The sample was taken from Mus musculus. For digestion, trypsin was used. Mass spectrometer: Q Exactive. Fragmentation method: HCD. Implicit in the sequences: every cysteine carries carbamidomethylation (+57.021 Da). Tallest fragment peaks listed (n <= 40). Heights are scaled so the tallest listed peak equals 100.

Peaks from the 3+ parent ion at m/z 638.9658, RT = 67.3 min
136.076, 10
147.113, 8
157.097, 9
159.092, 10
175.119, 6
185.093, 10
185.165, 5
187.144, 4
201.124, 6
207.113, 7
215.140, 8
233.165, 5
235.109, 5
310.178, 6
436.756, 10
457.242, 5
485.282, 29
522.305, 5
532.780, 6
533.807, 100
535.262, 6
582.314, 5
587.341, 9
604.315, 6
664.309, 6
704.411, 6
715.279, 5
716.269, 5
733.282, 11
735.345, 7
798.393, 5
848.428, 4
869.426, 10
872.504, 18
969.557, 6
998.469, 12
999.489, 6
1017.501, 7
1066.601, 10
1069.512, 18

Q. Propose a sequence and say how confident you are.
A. PSMSDTNLAEAGHFFYK
Confidence: 99%

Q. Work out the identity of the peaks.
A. y9 = 1069.512 | y8 = 998.469 | b7 = 733.282 | b2 = 185.093 | imm Y = 136.076 | y7 = 869.426 | a2 = 157.097 | y1 = 147.113 | y4 = 604.315 | y2 = 310.178 | y9²⁺ = 535.262 | y6 = 798.393 | y3 = 457.242 | b7-H2O = 715.279

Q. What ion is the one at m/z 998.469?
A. The ion y8 gives the peak at m/z 998.469; it corresponds to the last 8 residues (EAGHFFYK), charge 1+.

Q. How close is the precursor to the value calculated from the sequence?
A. The calculated value is m/z 638.9612, and the resulting error is +7.2 ppm.

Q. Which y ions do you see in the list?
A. y1, y2, y3, y4, y6, y7, y8 and y9.

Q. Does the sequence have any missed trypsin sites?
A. No missed cleavages.